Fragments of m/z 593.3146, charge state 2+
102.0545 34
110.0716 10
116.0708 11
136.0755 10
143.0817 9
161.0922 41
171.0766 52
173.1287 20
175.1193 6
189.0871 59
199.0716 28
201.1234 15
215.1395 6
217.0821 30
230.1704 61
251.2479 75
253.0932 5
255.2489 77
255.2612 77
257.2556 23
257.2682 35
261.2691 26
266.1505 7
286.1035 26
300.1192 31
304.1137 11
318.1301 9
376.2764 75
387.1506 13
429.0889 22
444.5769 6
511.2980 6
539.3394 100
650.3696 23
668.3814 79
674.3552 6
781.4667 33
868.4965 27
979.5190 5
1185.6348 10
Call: TSESLEYK[+229.1629]
Est. probability: 99%
Modified residues: a TMT 6/10/11-plex tag on K8 | Precursor mass error: +1.6 ppm | Explained intensity: 65% | Neutral mass: 1184.615 Da | Order not fixed by the main ion series: T1-S2
Peak identities: 539.3394 -> y2 | 668.3814 -> y3 | 376.2764 -> y1 | 230.1704 -> whole tag | 189.0871 -> b2 | 171.0766 -> b2-H2O | 161.0922 -> a2 | 102.0545 -> imm(E) | 781.4667 -> y4 | 300.1192 -> b3-H2O | 217.0821 -> SE internal | 199.0716 -> SE-H2O internal | 868.4965 -> y5 | 286.1035 -> SES-H2O internal | 650.3696 -> y3-H2O | 173.1287 -> SL-CO internal | 201.1234 -> SL internal | 387.1506 -> b4-H2O | 304.1137 -> SES internal | 136.0755 -> imm(Y) | 318.1301 -> b3

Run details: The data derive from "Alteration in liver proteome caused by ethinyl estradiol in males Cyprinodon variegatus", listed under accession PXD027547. The specimen is from Cyprinodon variegatus. Sample details: run type: fraction series; material: liver; sex: male; TMT mix: 5 ethinyl estradiol 100 ng/L pools and 5 solvent control (DMSO) pools; time: 7 days exposure. Enzyme used for proteolysis: trypsin. The data come from LTQ Orbitrap Elite.